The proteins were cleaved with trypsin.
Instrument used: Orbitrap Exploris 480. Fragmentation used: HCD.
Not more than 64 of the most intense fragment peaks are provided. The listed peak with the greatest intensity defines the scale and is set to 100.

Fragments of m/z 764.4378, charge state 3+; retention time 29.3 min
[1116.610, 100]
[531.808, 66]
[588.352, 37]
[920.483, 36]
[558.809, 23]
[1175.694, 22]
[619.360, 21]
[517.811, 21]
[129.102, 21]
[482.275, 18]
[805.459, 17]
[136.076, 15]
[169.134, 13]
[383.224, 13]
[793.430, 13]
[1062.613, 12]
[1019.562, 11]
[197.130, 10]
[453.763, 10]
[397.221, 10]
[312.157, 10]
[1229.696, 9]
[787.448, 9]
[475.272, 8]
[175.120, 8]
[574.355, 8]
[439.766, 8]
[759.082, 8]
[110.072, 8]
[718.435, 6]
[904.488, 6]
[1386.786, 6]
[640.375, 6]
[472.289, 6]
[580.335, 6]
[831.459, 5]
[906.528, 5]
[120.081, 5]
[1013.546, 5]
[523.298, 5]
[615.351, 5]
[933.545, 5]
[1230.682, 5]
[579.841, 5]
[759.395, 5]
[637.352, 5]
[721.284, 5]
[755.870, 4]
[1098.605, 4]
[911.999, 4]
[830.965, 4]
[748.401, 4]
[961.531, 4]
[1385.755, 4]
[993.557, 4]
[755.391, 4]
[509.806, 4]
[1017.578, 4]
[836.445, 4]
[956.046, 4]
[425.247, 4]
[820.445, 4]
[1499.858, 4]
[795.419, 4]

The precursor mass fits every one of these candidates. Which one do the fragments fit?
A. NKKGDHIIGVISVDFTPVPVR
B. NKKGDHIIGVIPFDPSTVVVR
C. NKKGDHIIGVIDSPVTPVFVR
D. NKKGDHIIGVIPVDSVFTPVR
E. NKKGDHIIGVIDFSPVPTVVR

Which one? D, NKKGDHIIGVIPVDSVFTPVR.

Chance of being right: 99%
Peak labels: {"y1+": 175.12, "y4+": 472.29, "y5+": 619.36, "y6+": 718.44, "y7+": 805.46, "y8+": 920.48, "y9+": 1019.56, "y10+": 1116.61, "y10++": 558.81, "y11+": 1229.70, "y11++": 615.35, "b7+": 793.43, "b7++": 397.22, "b8+": 906.53, "b8++": 453.76, "b9++": 482.28, "b10+": 1062.61, "b10++": 531.81, "b11+": 1175.69, "b11++": 588.35, "b15++": 787.45, "y10-H2O+": 1098.61, "b10-NH3++": 523.30, "b11-NH3++": 579.84, "PV-CO internal": 169.13, "PV internal": 197.13, "PVD internal": 312.16, "imm. H": 110.07, "imm. F": 120.08}